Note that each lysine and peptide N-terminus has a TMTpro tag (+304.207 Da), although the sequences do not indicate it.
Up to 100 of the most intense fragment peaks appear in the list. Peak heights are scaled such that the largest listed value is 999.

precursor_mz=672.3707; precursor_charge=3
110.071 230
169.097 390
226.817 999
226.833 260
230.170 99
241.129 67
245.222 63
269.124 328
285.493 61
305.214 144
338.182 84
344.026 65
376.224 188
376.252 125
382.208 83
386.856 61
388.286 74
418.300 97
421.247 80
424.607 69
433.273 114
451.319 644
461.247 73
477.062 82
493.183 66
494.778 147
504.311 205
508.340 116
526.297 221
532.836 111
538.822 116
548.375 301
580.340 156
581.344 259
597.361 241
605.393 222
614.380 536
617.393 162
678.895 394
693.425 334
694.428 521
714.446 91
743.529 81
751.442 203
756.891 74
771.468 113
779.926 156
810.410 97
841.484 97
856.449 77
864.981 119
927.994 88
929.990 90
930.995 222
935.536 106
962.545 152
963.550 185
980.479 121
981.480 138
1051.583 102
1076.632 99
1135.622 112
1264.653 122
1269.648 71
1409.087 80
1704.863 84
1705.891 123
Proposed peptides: {"AQIAH[Oxidation]FFEHYK": "75%"}
Observed mass: 2014.090 Da
Fragment matches: 110.071 [imm(H)], 305.214 [tag ion], 338.182 [int(IAH[Oxidation])], 376.224 [y3++], 376.252 [b1+], 421.247 [b5++], 451.319 [y1+], 494.778 [b6++], 504.311 [b2+], 597.361 [y2-NH3+], 614.380 [y2+], 617.393 [b3+], 751.442 [y3+], 841.484 [b5+], 1135.622 [b7+], 1264.653 [b8+]

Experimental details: Protease: trypsin. Acquired on Orbitrap Fusion Lumos.